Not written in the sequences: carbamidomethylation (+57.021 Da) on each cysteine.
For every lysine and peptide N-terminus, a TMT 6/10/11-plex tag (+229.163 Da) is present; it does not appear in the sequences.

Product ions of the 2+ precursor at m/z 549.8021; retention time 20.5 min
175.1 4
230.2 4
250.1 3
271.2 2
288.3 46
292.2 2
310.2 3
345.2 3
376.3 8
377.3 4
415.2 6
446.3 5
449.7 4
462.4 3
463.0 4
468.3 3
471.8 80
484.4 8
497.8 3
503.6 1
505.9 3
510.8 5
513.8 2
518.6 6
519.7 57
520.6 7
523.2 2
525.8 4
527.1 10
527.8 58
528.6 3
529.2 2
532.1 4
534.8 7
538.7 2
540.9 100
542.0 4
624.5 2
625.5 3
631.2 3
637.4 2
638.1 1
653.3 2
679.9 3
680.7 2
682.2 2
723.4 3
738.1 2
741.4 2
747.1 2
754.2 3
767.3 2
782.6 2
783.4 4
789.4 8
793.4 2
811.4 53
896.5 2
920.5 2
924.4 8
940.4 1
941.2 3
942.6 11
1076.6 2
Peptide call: SEITELR + a sodium ion in place of a proton (+21.982 Da) (site open)
Confidence: 0.90
Precursor neutral mass: 1097.590 Da
Peak labels: y1 (175.1), y2 (288.3), b2 (468.3), parent-H2O^2 (540.9), b4 (682.2), b5 (811.4), a6 (896.5), b6 (924.4)

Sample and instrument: The study covers Homo sapiens and Mus musculus. Recorded for this sample: material: sorted blood reticulocytes; method: TMT multiplexed, SPS-MS3 with FAIMS; fraction: BPRP fraction 08. The proteins were cleaved with trypsin. Fragmented using CID. Fragments were measured at unit resolution, so match them within 0.5 m/z.